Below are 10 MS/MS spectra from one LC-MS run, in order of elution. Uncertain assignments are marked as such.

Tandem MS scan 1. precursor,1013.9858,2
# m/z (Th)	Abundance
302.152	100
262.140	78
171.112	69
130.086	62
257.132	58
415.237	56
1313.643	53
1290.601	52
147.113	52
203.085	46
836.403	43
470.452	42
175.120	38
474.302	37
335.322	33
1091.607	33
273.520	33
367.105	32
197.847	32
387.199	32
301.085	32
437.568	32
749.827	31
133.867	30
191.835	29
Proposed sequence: VAMLSFSTM(+15.99)GSASHELVDK at M+1 [90%]
Assigned peaks:
130.086 y1-NH3
147.113 y1
171.112 b2
203.085 int(AM)
262.140 y2
302.152 b3
415.237 b4
1290.601 y12

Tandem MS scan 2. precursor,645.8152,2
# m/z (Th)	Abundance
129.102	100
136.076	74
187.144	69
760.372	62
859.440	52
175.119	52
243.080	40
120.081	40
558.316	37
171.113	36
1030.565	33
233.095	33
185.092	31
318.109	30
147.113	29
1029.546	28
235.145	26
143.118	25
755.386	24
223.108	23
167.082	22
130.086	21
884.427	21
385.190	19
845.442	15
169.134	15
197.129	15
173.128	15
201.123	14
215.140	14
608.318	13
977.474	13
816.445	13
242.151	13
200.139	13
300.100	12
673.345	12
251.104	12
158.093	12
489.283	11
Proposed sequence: EMGLVSDVFHR at M+1 [90%]
Assigned peaks:
120.081 immonium F
158.093 y1-NH3
175.119 y1
233.095 a2
243.080 b2-H2O
300.100 b3-H2O
318.109 b3
558.316 y4
673.345 y5
760.372 y6
859.440 y7
1029.546 y9

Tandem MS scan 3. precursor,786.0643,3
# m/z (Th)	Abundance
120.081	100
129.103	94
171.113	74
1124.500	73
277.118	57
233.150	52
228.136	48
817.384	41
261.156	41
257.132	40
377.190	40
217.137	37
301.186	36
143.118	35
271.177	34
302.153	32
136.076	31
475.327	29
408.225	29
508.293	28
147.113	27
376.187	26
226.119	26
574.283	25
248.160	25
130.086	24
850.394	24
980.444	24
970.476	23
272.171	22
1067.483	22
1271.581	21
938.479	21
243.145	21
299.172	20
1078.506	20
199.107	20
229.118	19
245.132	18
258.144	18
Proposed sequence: VAMLSFSTM(+15.99)GSASHELVDKVTK at M+2 [90%]
Assigned peaks:
120.081 immonium F
129.103 y1-H2O
130.086 y1-NH3
143.118 a2
147.113 y1
171.113 b2
248.160 y2
302.153 b3
475.327 y4
938.479 y18-CH4SO++
970.476 y18++

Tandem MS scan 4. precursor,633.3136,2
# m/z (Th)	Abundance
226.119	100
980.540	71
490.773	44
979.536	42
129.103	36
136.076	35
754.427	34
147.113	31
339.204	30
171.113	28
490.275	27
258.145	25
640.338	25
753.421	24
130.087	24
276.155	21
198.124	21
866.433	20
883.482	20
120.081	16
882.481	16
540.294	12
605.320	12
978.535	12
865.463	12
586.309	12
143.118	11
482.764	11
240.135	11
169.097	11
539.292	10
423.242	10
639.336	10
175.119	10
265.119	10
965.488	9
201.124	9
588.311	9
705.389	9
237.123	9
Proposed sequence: MPAVGFGMGIER at M+1 [60%] / something unlisted [40%]
Assigned peaks:
120.081 immonium F
175.119 y1
605.320 y5
866.433 y8
965.488 y9

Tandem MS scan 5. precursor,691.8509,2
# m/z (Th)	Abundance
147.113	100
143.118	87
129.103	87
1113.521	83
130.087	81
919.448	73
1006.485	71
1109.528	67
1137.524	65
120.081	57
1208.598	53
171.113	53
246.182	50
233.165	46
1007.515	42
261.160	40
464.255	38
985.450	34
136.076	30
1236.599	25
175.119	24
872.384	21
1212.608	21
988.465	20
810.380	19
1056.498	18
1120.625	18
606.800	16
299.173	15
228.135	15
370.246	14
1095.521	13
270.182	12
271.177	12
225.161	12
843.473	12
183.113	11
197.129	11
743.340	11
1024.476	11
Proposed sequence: GLVGAIEAADSMVK + a sodium ion in place of a proton (+21.982 Da) (site open) [90%]
Assigned peaks:
129.103 y1-H2O
130.087 y1-NH3
143.118 a2
147.113 y1
171.113 b2
228.135 int(VGA)
246.182 y2
270.182 b3
464.255 y4
606.800 y12++
743.340 y7
872.384 y8
919.448 b10
988.465 b11-H2O
1006.485 b11
1056.498 y10
1095.521 y11-H2O
1109.528 a12
1113.521 y11
1137.524 b12
1208.598 a13
1236.599 b13

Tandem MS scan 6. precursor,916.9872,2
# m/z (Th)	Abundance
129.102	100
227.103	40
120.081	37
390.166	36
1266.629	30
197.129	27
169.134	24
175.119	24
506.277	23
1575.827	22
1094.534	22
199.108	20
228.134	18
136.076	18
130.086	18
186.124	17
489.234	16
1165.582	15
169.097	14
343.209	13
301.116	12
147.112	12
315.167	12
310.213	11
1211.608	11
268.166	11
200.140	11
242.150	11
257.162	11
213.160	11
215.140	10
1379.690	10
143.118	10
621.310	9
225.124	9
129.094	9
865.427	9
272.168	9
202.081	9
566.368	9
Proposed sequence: AGKPVITATQMLDSMIR at M+1 [99%]
Assigned peaks:
175.119 y1
257.162 b3
310.213 int(PVI)
506.277 y4
566.368 b6
621.310 y5
865.427 y7
1094.534 y9
1165.582 y10
1266.629 y11
1379.690 y12
1575.827 y14

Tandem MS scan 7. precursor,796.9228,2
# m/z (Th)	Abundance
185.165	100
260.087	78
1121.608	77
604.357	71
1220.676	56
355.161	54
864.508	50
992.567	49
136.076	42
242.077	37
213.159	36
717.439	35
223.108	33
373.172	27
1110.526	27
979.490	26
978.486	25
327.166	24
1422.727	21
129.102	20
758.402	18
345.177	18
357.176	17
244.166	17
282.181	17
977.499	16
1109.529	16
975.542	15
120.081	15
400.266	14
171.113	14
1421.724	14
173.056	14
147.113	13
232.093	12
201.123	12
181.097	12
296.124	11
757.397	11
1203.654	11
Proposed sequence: none found

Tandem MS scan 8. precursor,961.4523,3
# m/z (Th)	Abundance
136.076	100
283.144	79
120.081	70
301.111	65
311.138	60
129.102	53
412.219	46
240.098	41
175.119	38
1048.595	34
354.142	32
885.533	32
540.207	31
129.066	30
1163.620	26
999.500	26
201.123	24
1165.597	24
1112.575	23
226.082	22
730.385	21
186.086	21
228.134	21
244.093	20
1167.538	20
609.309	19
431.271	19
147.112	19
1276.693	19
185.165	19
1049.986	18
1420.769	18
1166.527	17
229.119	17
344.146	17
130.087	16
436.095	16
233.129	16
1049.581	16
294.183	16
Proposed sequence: EQNEGLIIC(+57.02)C(+57.02)DEGSIDYLNNLAGKR at M+1 [90%]
Assigned peaks:
136.076 immonium Y
175.119 y1
240.098 b2-H2O
354.142 b3-H2O
431.271 y4
436.095 int(C(+57.02)C(+57.02)D)
540.207 b5-H2O
885.533 y8
1048.595 y9
1163.620 y10
1276.693 y11
1420.769 y13

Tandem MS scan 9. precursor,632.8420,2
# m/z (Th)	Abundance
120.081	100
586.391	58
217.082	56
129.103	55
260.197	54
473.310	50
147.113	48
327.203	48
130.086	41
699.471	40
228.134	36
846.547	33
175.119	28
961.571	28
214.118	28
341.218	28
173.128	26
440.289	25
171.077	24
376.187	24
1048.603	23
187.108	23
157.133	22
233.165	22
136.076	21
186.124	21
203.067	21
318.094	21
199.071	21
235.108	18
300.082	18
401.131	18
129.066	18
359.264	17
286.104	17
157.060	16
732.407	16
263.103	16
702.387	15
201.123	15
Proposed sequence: TN(+0.98)SDFLINVLK [98%]
Assigned peaks:
120.081 immonium F
129.103 y1-H2O
130.086 y1-NH3
147.113 y1
186.124 int(NV-CO)
199.071 b2-H2O
203.067 int(N(+0.98)S)
214.118 int(NV)
217.082 b2
228.134 int(IN)
235.108 int(DF-CO)
260.197 y2
263.103 int(DF)
286.104 b3-H2O
300.082 int(N(+0.98)SD-H2O)
318.094 int(N(+0.98)SD)
327.203 int(INV)
341.218 int(LIN)
359.264 y3
376.187 int(DFL)
401.131 b4-H2O
440.289 int(LINV)
473.310 y4
586.391 y5
699.471 y6
846.547 y7
961.571 y8
1048.603 y9

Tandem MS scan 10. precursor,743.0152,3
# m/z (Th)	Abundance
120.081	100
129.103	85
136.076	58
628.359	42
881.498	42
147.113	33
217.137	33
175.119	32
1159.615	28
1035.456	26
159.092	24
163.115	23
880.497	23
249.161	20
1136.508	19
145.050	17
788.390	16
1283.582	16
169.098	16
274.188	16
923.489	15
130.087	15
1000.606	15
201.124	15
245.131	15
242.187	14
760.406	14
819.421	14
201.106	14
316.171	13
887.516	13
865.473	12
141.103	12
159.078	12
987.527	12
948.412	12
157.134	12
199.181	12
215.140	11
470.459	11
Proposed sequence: IKN(+0.98)GGPFPMFTSC(+57.02)C(+57.02)PAWVR at M+1 [90%]
Assigned peaks:
120.081 immonium F
159.092 immonium W
175.119 y1
242.187 b2
274.188 y2
628.359 y5
788.390 y6
948.412 y7
1035.456 y8
1136.508 y9
1283.582 y10

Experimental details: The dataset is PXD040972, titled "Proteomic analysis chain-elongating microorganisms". Digestion protease: trypsin. Spectra were recorded on Q Exactive using HCD fragmentation.